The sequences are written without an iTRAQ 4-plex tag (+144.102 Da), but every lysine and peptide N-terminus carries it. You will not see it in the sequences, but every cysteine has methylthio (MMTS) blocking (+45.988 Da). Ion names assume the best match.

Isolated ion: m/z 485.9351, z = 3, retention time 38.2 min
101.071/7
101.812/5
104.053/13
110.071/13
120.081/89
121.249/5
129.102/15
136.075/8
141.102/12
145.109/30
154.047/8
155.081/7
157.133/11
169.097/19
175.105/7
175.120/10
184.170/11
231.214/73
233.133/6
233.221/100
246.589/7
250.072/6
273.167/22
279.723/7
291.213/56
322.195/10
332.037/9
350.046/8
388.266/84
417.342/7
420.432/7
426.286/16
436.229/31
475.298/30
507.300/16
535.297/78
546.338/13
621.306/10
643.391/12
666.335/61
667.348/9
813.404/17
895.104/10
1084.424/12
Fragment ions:
291.213	y1
388.266	y2
475.298	y3
546.338	y4
643.391	y5
322.195	y5^2+
273.167	b1
436.229	b2
535.297	b3
666.335	b4
813.404	b5
507.300	a3
141.102	int PA-CO
169.097	int PA
101.071	imm. Q
104.053	imm. M
120.081	imm. F
136.075	imm. Y
145.109	whole tag
Top candidate: QYVMFPASPK
How sure: 0.99
Mods: only the fixed ones; Elemental formula: C63[13C]6H106N14[15N]2O16S; Theoretical neutral mass: 1454.7835 Da; Matched intensity: 61%; Bonds covered: 9 of 9; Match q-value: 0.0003; Observed mass: 1454.783 Da

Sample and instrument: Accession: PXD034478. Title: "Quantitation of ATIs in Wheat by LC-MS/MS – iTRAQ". Species listed for the study: Triticum aestivum and Triticum turgidum subsp. durum. Recorded for this sample: material: wholemeal flour (grain); extract: total extractable protein (50% 1-propanol, Tris-HCl, DTT), tryptic peptides; itraq mix: control cultivar (114, 116) and ATI-silenced line (115, 117). enzyme=trypsin. Instrument of acquisition: Q Exactive HF.